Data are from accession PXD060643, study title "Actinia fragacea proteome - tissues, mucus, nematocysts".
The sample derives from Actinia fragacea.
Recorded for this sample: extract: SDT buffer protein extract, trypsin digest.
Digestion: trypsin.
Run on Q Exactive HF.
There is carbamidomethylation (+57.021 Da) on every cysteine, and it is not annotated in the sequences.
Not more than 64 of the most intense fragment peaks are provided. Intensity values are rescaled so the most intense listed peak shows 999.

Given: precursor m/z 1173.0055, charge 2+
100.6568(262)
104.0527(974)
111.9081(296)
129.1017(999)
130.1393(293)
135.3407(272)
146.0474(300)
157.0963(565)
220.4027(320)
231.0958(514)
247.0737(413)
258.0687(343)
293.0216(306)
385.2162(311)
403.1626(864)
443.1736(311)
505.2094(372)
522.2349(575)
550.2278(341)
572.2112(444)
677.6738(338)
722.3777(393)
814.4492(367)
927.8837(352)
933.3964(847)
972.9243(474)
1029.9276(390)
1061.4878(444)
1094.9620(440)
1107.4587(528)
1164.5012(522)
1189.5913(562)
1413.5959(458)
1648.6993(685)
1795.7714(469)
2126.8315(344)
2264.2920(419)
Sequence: GVMDFFNDDDKKPETDETEI (fairly confident, 90%)
Calculated monoisotopic mass: 2344.0053 Da
Precursor mass error: -3.8 ppm
Measured neutral mass: 2343.996 Da
Fragment assignments:
104.0527  immonium M
129.1017  a2
157.0963  b2
231.0958  internal-ET
247.0737  internal-MD
403.1626  b4
443.1736  internal-PETD
522.2349  a5
550.2278  b5
572.2112  internal-PETDE
927.8837  b16 2+
933.3964  y8
1061.4878  y9
1094.9620  y18 2+
1107.4587  b19 2+
1164.5012  precursor-NH3 2+
1189.5913  y10
1648.6993  y14
1795.7714  y15